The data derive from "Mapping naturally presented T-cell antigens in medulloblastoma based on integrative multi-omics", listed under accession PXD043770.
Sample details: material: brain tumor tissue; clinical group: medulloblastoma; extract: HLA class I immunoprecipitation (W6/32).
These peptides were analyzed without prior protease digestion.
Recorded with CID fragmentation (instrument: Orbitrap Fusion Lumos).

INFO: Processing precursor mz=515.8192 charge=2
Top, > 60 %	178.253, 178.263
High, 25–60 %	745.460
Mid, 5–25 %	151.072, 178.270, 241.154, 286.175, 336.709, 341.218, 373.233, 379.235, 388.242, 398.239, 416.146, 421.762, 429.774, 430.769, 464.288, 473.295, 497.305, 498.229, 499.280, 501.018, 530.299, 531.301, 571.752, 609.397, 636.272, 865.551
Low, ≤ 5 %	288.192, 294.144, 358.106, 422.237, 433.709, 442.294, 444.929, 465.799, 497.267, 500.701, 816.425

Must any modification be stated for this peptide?
No modifications to list.

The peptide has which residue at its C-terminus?
F = phenylalanine.

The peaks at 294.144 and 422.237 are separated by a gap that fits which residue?
The separation is 128.093, consistent with lysine (K) at residue mass 128.095.

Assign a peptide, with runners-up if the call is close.
TALPLLKQF (0.99)

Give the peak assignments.
y2 = 294.144 | y3 = 422.237 | y6 = 745.460 | y6^2+ = 373.233 | y7^2+ = 429.774 | b3 = 286.175 | b6 = 609.397 | b8 = 865.551

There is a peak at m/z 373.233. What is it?
Identity of m/z 373.233: y6^2+ - the last 6 residues (PLLKQF), charge 2+.

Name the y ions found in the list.
y2, y3, y6 and y7.

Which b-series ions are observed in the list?
b3, b6 and b8.

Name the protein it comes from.
RNA 3'-terminal phosphate cyclase-like protein (RCL1, Q9Y2P8), residues 135 to 143.